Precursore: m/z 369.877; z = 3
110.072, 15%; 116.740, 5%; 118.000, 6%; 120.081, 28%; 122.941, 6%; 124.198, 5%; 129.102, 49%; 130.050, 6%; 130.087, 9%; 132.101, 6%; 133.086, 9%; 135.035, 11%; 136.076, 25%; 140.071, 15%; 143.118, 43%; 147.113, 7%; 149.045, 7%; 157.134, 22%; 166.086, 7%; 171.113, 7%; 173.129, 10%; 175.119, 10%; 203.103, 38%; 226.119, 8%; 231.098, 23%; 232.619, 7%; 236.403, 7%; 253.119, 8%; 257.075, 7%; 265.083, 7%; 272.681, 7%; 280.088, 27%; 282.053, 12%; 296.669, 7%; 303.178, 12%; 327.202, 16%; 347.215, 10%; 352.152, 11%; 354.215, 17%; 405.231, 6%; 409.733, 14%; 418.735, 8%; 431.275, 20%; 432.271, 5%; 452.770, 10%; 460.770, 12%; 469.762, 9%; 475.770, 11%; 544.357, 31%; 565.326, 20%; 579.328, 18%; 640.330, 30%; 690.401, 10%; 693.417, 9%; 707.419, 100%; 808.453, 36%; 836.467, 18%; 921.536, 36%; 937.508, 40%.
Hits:
1) AVTEYIQRK - firm, 99%
Mods: none
Bonds covered: 6 of 8
Source protein: Fructose-1,6-bisphosphatase 1 (FBP1, P09467)
Labelled peaks: {"y5": 707.419, "y1-H2O": 129.102, "a2": 143.118, "y7": 937.508, "y4": 544.357, "imm. Y": 136.076, "y3": 431.275, "y6": 836.467, "y5 2+": 354.215, "y6-H2O 2+": 409.733, "y5-NH3": 690.401, "y1-NH3": 130.087, "y6 2+": 418.735, "y1": 147.113, "y4 2+": 272.681, "b2": 171.113}

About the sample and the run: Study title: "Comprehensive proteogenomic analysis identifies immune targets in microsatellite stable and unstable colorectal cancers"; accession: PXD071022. The sample analysed here came from Homo sapiens. Recorded for this sample: material: primary tumor tissue (colon); clinical group: colorectal adenocarcinoma; extract: HLA class I peptides (W6/32 immunoprecipitation). These are peptides measured without any protease digest. Source instrument: Orbitrap Ascend.